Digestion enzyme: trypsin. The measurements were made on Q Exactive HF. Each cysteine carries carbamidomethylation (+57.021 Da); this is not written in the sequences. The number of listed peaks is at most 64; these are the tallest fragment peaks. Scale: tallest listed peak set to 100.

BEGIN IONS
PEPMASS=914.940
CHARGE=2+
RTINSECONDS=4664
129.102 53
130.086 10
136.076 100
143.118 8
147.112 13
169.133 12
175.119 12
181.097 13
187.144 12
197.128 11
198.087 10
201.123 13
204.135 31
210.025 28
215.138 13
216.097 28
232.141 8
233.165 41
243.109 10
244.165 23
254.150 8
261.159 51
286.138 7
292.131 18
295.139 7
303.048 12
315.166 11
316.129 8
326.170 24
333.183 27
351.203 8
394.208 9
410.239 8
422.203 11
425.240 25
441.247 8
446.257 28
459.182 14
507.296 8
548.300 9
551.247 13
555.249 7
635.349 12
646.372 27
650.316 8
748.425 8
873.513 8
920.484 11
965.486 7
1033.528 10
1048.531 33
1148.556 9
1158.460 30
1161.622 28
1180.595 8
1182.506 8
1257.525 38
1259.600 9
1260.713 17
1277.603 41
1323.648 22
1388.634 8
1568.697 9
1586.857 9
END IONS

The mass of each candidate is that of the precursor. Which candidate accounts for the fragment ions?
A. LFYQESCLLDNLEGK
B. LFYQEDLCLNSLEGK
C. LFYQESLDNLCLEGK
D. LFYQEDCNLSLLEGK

D, peptide LFYQEDCNLSLLEGK.

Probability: 0.99
Assignments: immonium Y (136.076), y1-H2O (129.102), b2 (261.159), a2 (233.165), y11 (1277.603), y2 (204.135), y4 (446.257), y6 (646.372), y3 (333.183), y1 (147.112), y3-H2O (315.166), y1-NH3 (130.086), y9 (1033.528), y10 (1148.556), y13 (1568.697), y11-H2O (1259.600), y8 (873.513), y12-NH3 (1388.634)